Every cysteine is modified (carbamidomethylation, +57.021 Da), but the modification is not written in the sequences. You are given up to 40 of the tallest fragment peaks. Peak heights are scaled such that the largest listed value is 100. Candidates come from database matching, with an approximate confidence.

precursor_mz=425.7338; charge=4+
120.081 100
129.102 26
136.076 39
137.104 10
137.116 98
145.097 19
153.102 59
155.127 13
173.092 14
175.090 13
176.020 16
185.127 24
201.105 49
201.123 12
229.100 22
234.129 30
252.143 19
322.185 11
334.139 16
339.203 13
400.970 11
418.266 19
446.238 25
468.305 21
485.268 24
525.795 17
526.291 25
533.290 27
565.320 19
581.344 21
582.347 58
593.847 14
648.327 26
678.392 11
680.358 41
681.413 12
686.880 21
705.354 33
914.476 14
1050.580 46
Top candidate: VPMADK(+8)PGNTVNFR(+10)K(+8) [0.99]
Modifications: a heavy SILAC label on K6, a heavy SILAC label on R14 and a heavy SILAC label on K15 | Molecular formula: C55[13C]18H120N14[15N]8O21S | Precursor mass error: -1.5 ppm | Explained intensity: 42% | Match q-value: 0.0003 | Taxon: Homo sapiens | Precursor neutral mass: 1698.906 Da | Residues the ladder does not order: P2-M3, A4-D5, P7-T10, F13-R14
Labelled peaks:
120.081 100 Imm-F
129.102 26 n/a
136.076 39 n/a
137.104 10 n/a
137.116 98 y1-H2O+
145.097 19 n/a
153.102 59 n/a
155.127 13 y1+
173.092 14 n/a
175.090 13 n/a
176.020 16 n/a
185.127 24 n/a
201.105 49 n/a
201.123 12 n/a
229.100 22 n/a
234.129 30 n/a
252.143 19 n/a
322.185 11 n/a
334.139 16 n/a
339.203 13 n/a
400.970 11 y14++++
418.266 19 n/a
446.238 25 n/a
468.305 21 y3+
485.268 24 n/a
525.795 17 y9++
526.291 25 n/a
533.290 27 n/a
565.320 19 y4-NH3+
581.344 21 n/a
582.347 58 y4+
593.847 14 y10++
648.327 26 PMADK(+8)P internal
678.392 11 n/a
680.358 41 n/a
681.413 12 y5+
686.880 21 y12++
705.354 33 n/a
914.476 14 n/a
1050.580 46 y9+

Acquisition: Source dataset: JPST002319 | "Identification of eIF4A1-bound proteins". Material from Homo sapiens was analysed. Recorded for this sample: strain: HEK293; material: cells; extract: streptavidin pulldown; silac mix: light naive cells vs heavy SBP-tagged eIF4A1-expressing cells. Digestion enzyme: trypsin. The mass spectrometer used for acquisition was Q Exactive.